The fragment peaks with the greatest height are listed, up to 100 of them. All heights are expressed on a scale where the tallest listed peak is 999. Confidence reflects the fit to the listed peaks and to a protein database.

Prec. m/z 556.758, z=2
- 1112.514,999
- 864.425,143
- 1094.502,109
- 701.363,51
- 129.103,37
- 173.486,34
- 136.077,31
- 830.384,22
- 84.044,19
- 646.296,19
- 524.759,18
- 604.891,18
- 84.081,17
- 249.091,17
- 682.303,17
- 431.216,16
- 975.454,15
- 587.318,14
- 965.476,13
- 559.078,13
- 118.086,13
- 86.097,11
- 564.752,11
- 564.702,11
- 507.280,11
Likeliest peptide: M(+15.99)TYNRPDTV (prob. 99%)
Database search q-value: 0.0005 | Protein's organism: Homo sapiens | Stretches of unproven order: P6-T8
Ion assignments:
  118.086 y_1 +V
  431.216 y_4 +PDT
  587.318 y_5 +R
  701.363 y_6 +N
  864.425 y_7 +Y
  965.476 y_8 +T
  249.091 b_2 +M(+15.99)T
  682.303 b_5 +YNR
  830.384 b_7-CH4SO
  524.759 p-CH4SO 2+
  1112.514 p
  136.077 imm. Y

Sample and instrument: The origin of the sample is Homo sapiens. Sample conditions: run type: fraction series; strain: SK-N-MC expressing HLA-A*02:01; material: cells; health: Ewing sarcoma; treatment: untreated; extract: HLA class I peptides (bb7.2 immunoprecipitation); fraction: 2. The peptides were not produced by a protease digestion step. Acquired on Orbitrap Fusion.